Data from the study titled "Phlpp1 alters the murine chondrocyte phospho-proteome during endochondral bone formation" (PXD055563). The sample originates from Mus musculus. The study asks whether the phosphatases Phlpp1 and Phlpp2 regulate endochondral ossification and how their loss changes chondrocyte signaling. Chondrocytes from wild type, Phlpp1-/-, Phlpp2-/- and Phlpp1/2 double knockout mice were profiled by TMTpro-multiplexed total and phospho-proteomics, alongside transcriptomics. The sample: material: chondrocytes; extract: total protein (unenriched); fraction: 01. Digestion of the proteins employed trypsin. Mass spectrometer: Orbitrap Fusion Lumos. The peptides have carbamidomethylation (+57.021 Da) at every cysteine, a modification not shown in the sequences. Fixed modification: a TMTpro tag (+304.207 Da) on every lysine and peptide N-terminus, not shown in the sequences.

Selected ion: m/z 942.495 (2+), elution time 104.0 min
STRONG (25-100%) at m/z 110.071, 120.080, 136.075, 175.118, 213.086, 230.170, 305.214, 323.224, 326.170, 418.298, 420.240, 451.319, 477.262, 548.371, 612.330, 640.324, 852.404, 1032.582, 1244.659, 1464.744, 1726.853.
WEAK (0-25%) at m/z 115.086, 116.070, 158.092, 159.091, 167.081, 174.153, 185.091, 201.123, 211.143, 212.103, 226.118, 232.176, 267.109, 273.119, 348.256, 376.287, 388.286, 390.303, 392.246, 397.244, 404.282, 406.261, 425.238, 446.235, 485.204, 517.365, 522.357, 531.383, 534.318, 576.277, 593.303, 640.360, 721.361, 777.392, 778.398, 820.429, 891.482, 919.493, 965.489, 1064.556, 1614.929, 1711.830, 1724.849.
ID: N(deam)GYPDLVVGAFGVDR
Probability: 99%
Modifications: deamidation on N1 | Elemental formula: C79[13C]7H131N19[15N]2O26 | Calculated mass: 1882.9750 Da | From protein: Integrin alpha-V (Itgav, P43406) | Protein positions: 447-461 | Observed mass: 1882.975 Da | Residues the ladder does not order: P4-D5, G9-A10, G12-D14
Labelled peaks: 175.118: y1, 446.235: y4, 593.303: y5, 721.361: y7, 820.429: y8, 919.493: y9, 1032.582: y10, 1244.659: y12, 1464.744: y14, 420.240: b1, 477.262: b2, 640.324: b3, 852.404: b5, 965.489: b6, 1064.556: b7, 158.092: y1-NH3, 273.119: y2-NH3, 576.277: y5-NH3, 392.246: a1, 612.330: a3, 185.091: PD-CO internal, 213.086: PD internal, 326.170: PDL internal, 425.238: PDLV internal, 120.080: F immonium, 136.075: Y immonium, 305.214: cleaved tag